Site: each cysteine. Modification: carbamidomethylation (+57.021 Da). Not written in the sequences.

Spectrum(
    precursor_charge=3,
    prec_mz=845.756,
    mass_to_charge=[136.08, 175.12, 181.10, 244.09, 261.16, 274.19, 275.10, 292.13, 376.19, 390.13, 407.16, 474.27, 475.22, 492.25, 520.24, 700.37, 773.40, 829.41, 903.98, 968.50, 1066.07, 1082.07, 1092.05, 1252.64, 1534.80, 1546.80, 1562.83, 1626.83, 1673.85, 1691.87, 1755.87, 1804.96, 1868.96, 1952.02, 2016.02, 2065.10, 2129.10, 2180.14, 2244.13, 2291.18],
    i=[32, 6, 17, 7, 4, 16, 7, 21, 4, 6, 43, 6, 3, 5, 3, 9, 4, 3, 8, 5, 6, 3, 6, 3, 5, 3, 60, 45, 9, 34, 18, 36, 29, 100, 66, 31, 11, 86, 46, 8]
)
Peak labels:
136.08  immonium Y
175.12  y(1)
244.09  QD internal
261.16  IF internal
274.19  y(2)
275.10  b(2)-NH3
292.13  b(2)
376.19  DIF internal
390.13  b(3)-NH3
407.16  b(3)
474.27  y(4)
492.25  a(4)
520.24  b(4)
700.37  y(6)
829.41  y(7)
1252.64  y(11)-NH3
1562.83  y(14)-CH4SO
1626.83  y(14)
1691.87  y(15)-CH4SO
1755.87  y(15)
1804.96  y(16)-CH4SO
1868.96  y(16)
1952.02  y(17)-CH4SO
2016.02  y(17)
2065.10  y(18)-CH4SO
2129.10  y(18)
2180.14  y(19)-CH4SO
2244.13  y(19)
Assignment: YQDIFLEPM(ox)LNGLREPEAEVR - firm, 99%
Modified residues: oxidation on M9
Chemical formula: C112H175N29O36S
Intensity explained: 91%
Cleavages seen: 11 of 20
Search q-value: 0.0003
Neutral mass: 2534.246 Da

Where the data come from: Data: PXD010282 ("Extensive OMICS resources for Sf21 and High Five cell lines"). The study's record names Spodoptera frugiperda and Trichoplusia ni. The sample: strain: High Five; material: cells; extract: tryptic peptides, high pH reversed-phase prefractionated; method: MaxQuant Andromeda peak list, HCD FTMS. Digestion was done with trypsin. Charge deconvolution was applied to those fragments whose charge was readable.